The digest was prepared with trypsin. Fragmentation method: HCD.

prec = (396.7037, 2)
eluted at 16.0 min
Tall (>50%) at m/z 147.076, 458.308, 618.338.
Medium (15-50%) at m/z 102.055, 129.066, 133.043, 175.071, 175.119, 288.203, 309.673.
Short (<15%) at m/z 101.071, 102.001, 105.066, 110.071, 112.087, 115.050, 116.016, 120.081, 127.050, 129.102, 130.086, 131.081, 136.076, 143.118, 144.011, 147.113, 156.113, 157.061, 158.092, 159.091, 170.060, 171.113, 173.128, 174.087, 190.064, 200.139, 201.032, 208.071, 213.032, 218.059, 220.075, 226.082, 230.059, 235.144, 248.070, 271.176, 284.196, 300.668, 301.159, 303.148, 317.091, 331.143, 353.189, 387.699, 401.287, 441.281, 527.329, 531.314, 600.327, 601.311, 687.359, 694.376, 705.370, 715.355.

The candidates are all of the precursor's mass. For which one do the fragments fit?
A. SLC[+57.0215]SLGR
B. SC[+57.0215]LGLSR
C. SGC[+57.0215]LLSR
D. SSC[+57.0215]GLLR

Result: D, SSC[+57.0215]GLLR.

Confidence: 0.99
Matched peaks: 175.119 = y1, 288.203 = y2, 401.287 = y3, 458.308 = y4, 618.338 = y5, 309.673 = y5++, 705.370 = y6, 353.189 = y6++, 175.071 = b2, 158.092 = y1-NH3, 271.176 = y2-NH3, 441.281 = y4-NH3, 601.311 = y5-NH3, 301.159 = y5-NH3++, 687.359 = y6-H2O, 157.061 = b2-H2O, 317.091 = b3-H2O, 147.076 = a2, 387.699 = parent-H2O++, 143.118 = internal GL-CO, 171.113 = internal GL, 190.064 = internal C[+57.0215]G-CO, 218.059 = internal C[+57.0215]G, 220.075 = internal SC[+57.0215]-CO, 230.059 = internal SC[+57.0215]-H2O, 248.070 = internal SC[+57.0215], 284.196 = internal GLL, 331.143 = internal C[+57.0215]GL, 112.087 = imm. R-NH3, 133.043 = imm. C(cam)